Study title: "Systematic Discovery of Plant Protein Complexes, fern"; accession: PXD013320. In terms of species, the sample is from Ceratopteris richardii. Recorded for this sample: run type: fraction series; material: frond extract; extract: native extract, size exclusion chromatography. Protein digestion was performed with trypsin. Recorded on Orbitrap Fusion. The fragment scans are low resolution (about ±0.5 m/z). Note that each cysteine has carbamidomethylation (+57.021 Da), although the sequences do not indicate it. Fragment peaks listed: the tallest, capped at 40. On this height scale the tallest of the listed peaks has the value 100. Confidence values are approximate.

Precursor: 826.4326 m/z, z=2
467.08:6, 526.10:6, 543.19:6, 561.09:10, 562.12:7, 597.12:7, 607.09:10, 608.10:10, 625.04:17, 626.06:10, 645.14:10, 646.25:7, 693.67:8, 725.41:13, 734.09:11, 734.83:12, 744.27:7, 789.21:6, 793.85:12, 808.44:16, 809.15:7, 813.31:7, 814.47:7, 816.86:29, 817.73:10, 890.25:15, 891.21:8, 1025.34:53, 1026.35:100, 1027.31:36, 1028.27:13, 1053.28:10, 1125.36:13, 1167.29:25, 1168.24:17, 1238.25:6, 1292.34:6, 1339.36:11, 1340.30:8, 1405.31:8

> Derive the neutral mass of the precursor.
Taking the proton mass 1.00728 off the m/z and then multiplying by 2 gives 1650.851 Da.

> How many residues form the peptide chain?
Residue count: 15.

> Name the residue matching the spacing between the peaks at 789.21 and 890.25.
A difference of 101.04 is observed; it matches threonine (T), residue mass 101.05.

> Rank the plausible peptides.
AIQTANYTELDAITK - secure, 99%

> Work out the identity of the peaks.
{"y7": 789.21, "y8": 890.25, "y9": 1053.28, "y10": 1167.29, "y11": 1238.25, "y12": 1339.36, "b5-H2O": 467.08, "b7-H2O": 744.27, "y13²⁺ or a7": 734.09, "y8 isotope": 891.21, "y10 isotope": 1168.24, "y12 isotope": 1340.30}

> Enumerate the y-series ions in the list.
y7, y8, y9, y10, y11 and y12.